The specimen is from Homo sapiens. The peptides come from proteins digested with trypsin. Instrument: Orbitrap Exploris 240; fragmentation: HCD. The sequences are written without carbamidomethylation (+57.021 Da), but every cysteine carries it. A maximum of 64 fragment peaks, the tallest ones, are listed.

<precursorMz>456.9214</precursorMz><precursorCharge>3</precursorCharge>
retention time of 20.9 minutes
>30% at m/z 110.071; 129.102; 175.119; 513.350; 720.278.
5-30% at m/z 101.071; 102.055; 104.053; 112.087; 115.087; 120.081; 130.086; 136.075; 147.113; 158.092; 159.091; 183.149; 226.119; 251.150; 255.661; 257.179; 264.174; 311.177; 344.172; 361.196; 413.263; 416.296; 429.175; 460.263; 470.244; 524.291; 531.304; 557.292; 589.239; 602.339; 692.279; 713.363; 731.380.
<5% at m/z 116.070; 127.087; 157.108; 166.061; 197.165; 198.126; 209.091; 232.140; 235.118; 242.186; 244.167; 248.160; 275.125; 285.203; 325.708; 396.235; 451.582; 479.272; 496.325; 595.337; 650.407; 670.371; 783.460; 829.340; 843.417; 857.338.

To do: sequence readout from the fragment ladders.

Neutral precursor mass: 1367.742 Da, from m/z 456.9214 at charge 3+.

y fragments, read from the C-terminus, starting with one water and one proton (19.018):
y1 175.119: +156.101 = R
y2 361.196: +186.077 = W
y3 460.263: +99.067 = V
y4 531.304: +71.041 = A
y5 602.339: +71.035 = A
y6 731.380: +129.041 = E
Delta mass, final y ion to intact peptide (MH+): 637.37 = a gap that this step does not resolve

b series, N-terminal end first, starting from the mass of a proton (1.007):
b2 285.203: +284.196 = maybe K + R; order not shown
b3 413.263: +128.060 = Q

The complement of y 731.380 lies 225.11 from b 413.263: maybe P + Q; order not shown

Putting the steps together: {284.196}Q{225.11}EAAVWR. This is not a full sequence.

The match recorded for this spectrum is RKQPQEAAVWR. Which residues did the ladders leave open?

284.196 = RK (calculated 284.196)
225.11 = PQ (calculated 225.111)
The peptide's calculated mass is 1367.742 Da.

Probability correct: 99%
Interpreted peaks:
mz,ion
175.119,y1
602.339,y5
531.304,y4
731.380,y6
413.263,b3
102.055,E immonium
460.263,y3
112.087,R-17 immonium
344.172,y2-17
311.177,b5-17^2
101.071,Q immonium
159.091,W immonium
255.661,b4^2
361.196,y2
158.092,y1-17
713.363,y6-18
470.244,y8-17^2
396.235,b3-17
285.203,b2
157.108,y1-18
198.126,b3-18^2